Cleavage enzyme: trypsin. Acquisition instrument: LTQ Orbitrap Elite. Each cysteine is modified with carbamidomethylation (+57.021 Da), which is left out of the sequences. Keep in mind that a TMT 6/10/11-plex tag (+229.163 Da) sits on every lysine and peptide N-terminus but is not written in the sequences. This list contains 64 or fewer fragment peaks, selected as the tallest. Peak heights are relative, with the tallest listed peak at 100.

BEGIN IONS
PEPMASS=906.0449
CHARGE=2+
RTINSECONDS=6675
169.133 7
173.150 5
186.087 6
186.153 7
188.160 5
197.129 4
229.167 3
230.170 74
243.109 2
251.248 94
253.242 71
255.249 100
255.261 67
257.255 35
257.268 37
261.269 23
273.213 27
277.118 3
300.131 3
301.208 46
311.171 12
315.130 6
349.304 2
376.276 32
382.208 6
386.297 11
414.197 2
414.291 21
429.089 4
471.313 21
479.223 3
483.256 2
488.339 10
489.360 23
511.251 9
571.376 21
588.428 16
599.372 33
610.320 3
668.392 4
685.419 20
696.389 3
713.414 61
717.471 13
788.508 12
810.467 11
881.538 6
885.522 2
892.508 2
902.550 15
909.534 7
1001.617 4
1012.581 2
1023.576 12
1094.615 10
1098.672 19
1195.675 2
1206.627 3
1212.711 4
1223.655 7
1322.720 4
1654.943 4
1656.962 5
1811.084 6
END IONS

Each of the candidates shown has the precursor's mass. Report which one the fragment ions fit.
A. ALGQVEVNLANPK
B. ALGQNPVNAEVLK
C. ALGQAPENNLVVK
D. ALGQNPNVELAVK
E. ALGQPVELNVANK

Best fit: B
Matches among the b and y ions: 7 for A, 20 for B, 6 for C, 12 for D and 6 for E.

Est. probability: 0.99
Marked peaks: tag ion 230.17, a1 273.21, internal GQN 300.13, b1 301.21, internal NPV 311.17, internal NAE 315.13, y1 376.28, internal PVNA 382.21, a2 386.30, internal VNAE 414.20, b2 414.29, b3 471.31, y2 489.36, internal PVNAE 511.25, a4 571.38, y3 588.43, b4 599.37, internal PVNAEV 610.32, a5 685.42, b5-NH3 696.39, b5 713.41, y4 717.47, y5 788.51, b6 810.47, a7 881.54, y6-NH3 885.52, b7-NH3 892.51, y6 902.55, b7 909.53, y7 1001.62, b8 1023.58, b9 1094.62, y8 1098.67, b10-NH3 1206.63, y9 1212.71, b10 1223.66, b11 1322.72, p 1811.08